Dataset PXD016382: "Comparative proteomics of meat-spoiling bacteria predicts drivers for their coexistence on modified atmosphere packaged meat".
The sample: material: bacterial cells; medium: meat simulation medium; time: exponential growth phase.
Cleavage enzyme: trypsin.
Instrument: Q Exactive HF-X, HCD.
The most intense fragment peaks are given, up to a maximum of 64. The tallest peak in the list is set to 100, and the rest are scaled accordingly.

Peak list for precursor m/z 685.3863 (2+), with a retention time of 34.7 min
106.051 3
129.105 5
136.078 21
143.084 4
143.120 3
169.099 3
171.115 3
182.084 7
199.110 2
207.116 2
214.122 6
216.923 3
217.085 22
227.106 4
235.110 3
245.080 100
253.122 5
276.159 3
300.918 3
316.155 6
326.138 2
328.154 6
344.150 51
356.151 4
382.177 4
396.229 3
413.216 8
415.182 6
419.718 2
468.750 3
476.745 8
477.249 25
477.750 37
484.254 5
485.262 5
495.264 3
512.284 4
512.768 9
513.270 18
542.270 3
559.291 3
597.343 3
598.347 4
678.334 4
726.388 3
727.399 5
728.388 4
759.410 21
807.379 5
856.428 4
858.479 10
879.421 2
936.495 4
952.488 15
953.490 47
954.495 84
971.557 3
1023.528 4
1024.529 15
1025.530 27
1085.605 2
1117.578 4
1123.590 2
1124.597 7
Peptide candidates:
* AAAANIVPNTTGAAK: fairly confident
PTMs: none; Formula: C58H100N18O20; Error: +16.0 ppm; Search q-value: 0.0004; Neutral mass: 1368.758 Da; Stretches of unproven order: P8-T11, G12-K15
Assignments:
129.105 y1-H2O
143.084 b2
214.122 b3
382.177 b5-NH3
495.264 b6-NH3
512.284 b6
759.410 y8
858.479 y9
971.557 y10
1024.529 b11
1085.605 y11
Further peaks fit a co-eluting peptide: DEVAPEELAHEK, 2+, precursor 683.84. Ions: b2 245.080, y2 276.159, b3 344.150, y3 413.216, y4 484.254, y5 597.343, y6 726.388, y8 952.488, y9 1023.528